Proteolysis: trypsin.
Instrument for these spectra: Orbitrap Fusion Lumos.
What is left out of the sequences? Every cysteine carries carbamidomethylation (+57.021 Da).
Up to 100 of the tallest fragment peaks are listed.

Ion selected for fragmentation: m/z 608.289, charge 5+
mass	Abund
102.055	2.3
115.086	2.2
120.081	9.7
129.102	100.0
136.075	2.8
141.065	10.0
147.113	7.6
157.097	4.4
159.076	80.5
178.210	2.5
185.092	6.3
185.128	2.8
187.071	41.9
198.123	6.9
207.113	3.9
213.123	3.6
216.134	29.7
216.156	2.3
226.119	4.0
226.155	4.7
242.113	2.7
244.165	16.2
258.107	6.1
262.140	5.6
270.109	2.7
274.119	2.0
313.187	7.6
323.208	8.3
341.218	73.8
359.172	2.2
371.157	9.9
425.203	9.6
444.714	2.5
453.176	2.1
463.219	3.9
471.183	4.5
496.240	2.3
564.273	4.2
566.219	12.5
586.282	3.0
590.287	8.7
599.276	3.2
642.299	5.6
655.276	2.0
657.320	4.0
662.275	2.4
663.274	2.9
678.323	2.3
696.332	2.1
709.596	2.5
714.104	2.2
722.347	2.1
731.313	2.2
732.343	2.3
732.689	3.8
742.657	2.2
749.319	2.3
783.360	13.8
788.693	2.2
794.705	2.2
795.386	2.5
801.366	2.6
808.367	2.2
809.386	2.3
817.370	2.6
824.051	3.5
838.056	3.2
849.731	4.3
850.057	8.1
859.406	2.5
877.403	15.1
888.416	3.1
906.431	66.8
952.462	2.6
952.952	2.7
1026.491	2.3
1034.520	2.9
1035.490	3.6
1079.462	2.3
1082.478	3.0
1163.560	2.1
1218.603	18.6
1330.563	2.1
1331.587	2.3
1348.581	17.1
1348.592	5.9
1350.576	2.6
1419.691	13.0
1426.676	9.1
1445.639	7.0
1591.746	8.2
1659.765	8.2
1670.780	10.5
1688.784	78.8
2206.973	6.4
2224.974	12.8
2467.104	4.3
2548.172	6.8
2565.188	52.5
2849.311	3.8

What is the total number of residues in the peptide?
31 residues long.

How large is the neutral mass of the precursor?
Using (m/z − 1.00728) × 5, the mass is 3036.409 Da.

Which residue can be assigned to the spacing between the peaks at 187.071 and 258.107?
The match is alanine (A): gap 71.036, residue mass 71.037.

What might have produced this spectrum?
1) DAASKPSGEGSFSKPGDGGSPSKPSDHEPPK: 99%

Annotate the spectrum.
{"y1-H2O": 129.102, "a2": 159.076, "y17": 1688.784, "y3": 341.218, "y8": 906.431, "y26": 2565.188, "b2": 187.071, "internal SK": 216.134, "y11": 1218.603, "y2": 244.165, "y14": 1419.691, "internal PSDHE": 566.219, "y17-H2O": 1670.780, "internal PSGE": 371.157, "Imm-F": 120.081, "y5-NH3": 590.287, "y3-H2O": 323.208, "y16": 1591.746, "internal SKP": 313.187, "y1": 147.113, "internal SK-H2O": 198.123, "y26-NH3": 2548.172, "internal PS": 185.092, "b3": 258.107, "y2-H2O": 226.155, "internal PGDGGS": 471.183, "internal PS-CO": 157.097, "b7": 657.320, "y8-H2O": 888.416, "y9": 1034.520, "internal PSDHEP": 663.274, "internal PSG": 242.113, "internal PGD": 270.109, "y19 2+": 952.462, "b17-NH3 2+": 801.366, "y8-H2O 2+": 444.714, "Imm-E": 102.055, "y22 3+": 732.343, "y7": 809.386, "b8-H2O": 696.332, "y6": 722.347}

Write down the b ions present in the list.
b2, b3 and b7.